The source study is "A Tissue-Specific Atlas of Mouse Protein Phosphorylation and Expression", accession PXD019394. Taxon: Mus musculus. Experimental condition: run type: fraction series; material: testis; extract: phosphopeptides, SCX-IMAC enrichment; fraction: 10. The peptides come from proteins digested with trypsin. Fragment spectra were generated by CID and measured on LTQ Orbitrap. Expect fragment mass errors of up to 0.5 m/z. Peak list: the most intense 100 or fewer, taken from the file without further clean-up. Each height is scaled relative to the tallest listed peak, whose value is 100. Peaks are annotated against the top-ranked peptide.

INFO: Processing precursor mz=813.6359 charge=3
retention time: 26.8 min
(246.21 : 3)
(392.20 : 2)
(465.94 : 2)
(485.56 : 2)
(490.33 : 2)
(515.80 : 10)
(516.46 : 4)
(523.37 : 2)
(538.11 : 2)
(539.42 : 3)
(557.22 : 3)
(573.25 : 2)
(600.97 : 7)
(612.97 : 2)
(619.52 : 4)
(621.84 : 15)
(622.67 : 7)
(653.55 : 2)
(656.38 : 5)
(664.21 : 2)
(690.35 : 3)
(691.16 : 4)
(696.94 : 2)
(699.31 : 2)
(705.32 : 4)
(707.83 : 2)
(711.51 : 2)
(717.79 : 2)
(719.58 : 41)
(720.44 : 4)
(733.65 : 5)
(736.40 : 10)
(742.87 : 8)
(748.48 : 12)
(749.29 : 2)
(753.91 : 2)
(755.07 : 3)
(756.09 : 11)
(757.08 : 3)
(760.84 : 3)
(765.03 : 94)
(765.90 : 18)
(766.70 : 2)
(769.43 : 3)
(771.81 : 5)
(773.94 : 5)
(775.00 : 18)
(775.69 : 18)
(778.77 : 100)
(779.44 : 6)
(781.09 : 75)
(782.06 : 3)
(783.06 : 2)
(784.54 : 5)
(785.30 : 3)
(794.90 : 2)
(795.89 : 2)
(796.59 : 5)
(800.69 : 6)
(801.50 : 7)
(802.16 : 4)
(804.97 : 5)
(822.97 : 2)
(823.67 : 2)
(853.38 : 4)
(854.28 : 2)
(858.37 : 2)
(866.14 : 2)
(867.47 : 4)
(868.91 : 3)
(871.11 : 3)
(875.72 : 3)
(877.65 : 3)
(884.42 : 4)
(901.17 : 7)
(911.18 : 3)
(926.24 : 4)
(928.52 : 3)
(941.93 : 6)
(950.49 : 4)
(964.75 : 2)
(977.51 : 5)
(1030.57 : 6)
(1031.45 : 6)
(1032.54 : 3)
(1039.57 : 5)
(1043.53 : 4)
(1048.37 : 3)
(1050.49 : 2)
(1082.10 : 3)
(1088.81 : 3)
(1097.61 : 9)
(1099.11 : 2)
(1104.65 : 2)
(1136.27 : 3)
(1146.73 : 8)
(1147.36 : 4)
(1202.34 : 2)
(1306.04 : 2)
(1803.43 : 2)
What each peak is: 781.09 [p-H3PO4(3+)] | 775.69 [y13-H2O(2+)] | 756.09 [y12(2+)] | 1097.61 [b19(2+)] | 1146.73 [b20(2+) or y20-H2O(2+)] | 941.93 [y16(2+)] | 977.51 [y17(2+)] | 1043.53 [b10] | 853.38 [b8-H2O] | 926.24 [b17-H3PO4(2+)] | 690.35 [y6] | 246.21 [y2] | 557.22 [b5] | 1048.37 [b19-H3PO4(2+)] | 854.28 [b8-H2O M+1]
Interpretation: EREAANEAGDS[Phospho]S[Phospho]QDEAEEDVK
Reliability: firm
PTMs: phosphorylation on S11 and phosphorylation on S12; Monoisotopic mass: 2437.8796 Da; Precursor error: +2.6 ppm; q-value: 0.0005; From protein: DNA-directed RNA polymerase III subunit RPC5 (Polr3e, Q9CZT4); Taxon: Mus musculus; Neutral mass: 2437.886 Da; Stretches of unproven order: E1-A4, N6-G9, S11-E15, A16-D19, V20-K21